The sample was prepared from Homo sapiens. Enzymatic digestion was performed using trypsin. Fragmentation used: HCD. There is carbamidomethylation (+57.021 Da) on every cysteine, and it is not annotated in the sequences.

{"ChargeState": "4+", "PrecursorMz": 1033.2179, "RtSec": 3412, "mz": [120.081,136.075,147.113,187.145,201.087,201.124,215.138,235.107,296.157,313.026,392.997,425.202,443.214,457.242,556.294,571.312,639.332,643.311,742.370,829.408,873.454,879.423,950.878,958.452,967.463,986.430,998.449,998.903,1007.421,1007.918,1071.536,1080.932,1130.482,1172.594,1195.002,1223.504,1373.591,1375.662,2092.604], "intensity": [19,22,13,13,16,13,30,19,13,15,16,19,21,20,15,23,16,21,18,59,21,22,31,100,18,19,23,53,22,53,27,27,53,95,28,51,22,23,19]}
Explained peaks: 147.113 = y1 +K, 457.242 = y3 +YF, 643.311 = y5 +AD, 742.370 = y6 +V, 829.408 = y7 +S, 958.452 = y8 +E, 1071.536 = y9 +I, 1172.594 = y10 +T, 950.878 = b17^2, 1007.421 = b18^2 +I, 1080.932 = b19^2 +F, 1130.482 = b20^2 +V, 1195.002 = b21^2 +Q(deam), 1223.504 = b22^2 +G, 998.903 = b18-NH3^2, 187.145 = int TI-CO, 201.124 = int VT, 215.138 = int TI, 120.081 = imm(F), 136.075 = imm(Y)
Possible sequences: {"DQGSRHDSEQDNSDNNTIFVQ(deam)GLGENVTIESVADYFK": "leaning, 75%", "DQGSRHDSEQDNSDNNTIFVQGLGEN(deam)VTIESVADYFK": "doubtful, 5%", "other": "doubtful, 20%"}